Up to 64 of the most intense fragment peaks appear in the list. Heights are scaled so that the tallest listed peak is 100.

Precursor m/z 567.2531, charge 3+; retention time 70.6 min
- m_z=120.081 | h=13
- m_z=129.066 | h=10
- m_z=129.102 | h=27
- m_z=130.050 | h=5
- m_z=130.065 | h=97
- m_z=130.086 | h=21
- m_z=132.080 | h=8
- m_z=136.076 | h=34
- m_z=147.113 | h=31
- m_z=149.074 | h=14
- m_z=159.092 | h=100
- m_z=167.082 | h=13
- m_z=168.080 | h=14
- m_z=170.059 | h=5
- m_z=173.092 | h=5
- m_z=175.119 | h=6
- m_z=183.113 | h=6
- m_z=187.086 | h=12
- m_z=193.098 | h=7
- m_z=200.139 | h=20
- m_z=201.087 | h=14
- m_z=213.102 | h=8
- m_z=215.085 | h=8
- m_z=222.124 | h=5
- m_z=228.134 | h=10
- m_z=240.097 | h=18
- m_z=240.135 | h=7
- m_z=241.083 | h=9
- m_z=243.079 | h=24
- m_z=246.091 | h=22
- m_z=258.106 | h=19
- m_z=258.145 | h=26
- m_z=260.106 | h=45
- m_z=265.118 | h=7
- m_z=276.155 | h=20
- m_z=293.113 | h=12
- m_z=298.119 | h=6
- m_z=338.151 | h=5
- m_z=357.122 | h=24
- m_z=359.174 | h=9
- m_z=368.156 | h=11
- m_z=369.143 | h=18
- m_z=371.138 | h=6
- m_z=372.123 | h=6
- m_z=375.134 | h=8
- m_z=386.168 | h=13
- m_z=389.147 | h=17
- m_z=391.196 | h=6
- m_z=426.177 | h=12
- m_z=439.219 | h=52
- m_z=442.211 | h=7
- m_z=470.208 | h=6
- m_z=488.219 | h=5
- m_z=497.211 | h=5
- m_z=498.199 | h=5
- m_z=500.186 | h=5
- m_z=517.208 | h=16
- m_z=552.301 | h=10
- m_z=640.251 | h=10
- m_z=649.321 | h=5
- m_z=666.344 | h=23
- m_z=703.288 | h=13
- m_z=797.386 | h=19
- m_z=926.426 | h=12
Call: MQEQWAEMNIYEK (prob. 99%)
PTMs: none
Formula: C74H110N18O24S2
Calculated mass: 1698.7382 Da
Error: -0.4 ppm
Explained intensity: 69%
Backbone bonds with an ion: 11 of 12
Observed mass: 1698.737 Da
Marked peaks: 147.11 y1, 276.16 y2, 439.22 y3, 552.30 y4, 666.34 y5, 797.39 y6, 926.43 y7, 260.11 b2, 389.15 b3, 517.21 b4, 703.29 b5, 129.10 y1-H2O, 130.09 y1-NH3, 258.15 y2-H2O, 649.32 y5-NH3, 243.08 b2-NH3, 371.14 b3-H2O, 372.12 b3-NH3, 500.19 b4-NH3, 173.09 AE-CO internal, 200.14 NI-CO internal, 201.09 AE internal, 228.13 NI internal, 240.10 QE-H2O internal, 246.09 MN internal, 258.11 QE internal, 265.12 YE-CO internal, 293.11 YE internal, 357.12 EMN-H2O internal, 359.17 MNI internal, 368.16 QEQ-H2O internal, 375.13 EMN internal, 386.17 QEQ internal, 391.20 NIY internal, 488.22 EMNI internal, 136.08 immonium Y, 159.09 immonium W

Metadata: Origin (species): Priestia megaterium NBRC 15308 = ATCC 14581. The sample: strain: NBRC 15308 (ATCC 14581). Digest: trypsin. Analysis was carried out on Q Exactive.